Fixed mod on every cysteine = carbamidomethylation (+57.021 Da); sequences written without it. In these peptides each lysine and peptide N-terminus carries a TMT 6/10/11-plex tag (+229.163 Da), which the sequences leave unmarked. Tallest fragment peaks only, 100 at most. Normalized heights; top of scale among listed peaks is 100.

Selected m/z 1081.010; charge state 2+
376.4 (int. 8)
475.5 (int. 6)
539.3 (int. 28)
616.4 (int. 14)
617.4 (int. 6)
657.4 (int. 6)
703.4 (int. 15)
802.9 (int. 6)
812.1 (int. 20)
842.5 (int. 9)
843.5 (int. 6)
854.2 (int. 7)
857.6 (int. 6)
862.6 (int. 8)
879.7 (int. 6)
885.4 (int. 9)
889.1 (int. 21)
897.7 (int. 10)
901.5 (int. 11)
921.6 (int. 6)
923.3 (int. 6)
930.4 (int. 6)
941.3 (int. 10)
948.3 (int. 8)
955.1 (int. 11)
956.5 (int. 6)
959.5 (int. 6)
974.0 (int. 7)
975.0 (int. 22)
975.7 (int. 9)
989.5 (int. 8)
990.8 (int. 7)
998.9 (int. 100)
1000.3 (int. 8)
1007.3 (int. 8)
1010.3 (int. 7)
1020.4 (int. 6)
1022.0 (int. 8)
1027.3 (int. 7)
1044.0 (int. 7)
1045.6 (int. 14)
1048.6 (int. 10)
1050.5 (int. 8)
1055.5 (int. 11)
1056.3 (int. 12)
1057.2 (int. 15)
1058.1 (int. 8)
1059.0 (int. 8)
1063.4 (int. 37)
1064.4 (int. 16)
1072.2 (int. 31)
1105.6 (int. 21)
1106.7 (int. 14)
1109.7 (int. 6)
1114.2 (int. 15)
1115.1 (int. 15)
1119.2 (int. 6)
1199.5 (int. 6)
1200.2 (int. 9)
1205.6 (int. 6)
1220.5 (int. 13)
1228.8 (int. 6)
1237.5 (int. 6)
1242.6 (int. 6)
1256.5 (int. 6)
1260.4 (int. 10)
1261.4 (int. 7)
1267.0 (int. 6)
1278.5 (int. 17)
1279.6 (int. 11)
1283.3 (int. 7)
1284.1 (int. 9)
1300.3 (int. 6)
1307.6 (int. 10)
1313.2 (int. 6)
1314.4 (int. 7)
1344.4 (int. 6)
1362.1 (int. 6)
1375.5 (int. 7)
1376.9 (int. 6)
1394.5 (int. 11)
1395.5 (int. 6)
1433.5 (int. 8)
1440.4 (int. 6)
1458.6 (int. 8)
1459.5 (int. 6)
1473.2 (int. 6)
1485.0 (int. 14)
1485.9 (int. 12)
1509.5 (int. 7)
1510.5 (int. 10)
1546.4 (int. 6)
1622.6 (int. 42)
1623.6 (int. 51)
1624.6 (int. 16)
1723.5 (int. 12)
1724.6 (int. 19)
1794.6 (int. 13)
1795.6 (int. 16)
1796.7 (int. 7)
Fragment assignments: 539.3 is y5, 616.4 is b4, 617.4 is b4 13C, 703.4 is b5, 901.5 is b7, 941.3 is y9, 1056.3 is y10, 1072.2 is precursor-H2O 2+, 1105.6 is b9, 1106.7 is b9 13C, 1220.5 is b10, 1242.6 is y12-H2O, 1307.6 is b11, 1458.6 is y14, 1459.5 is y14 13C
Ranking:
1. TGLDSPTGFDSSDITANSF (0.99)
Calculated monoisotopic mass: 2160.0062 Da; Explained intensity: 18%; Bonds covered: 7 of 18; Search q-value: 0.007; Taxon: Mus musculus; Measured neutral mass: 2160.005 Da; Order not shown by the fragments: T1-D4, P6-T7, G8-F9, S12-I14, T15-F19

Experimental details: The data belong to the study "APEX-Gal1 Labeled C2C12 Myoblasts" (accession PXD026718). The origin of the sample is Mus musculus. The peptides come from proteins digested with trypsin. Instrument: Orbitrap Fusion (fragmentation by CID). The fragment scans are low resolution (about ±0.5 m/z).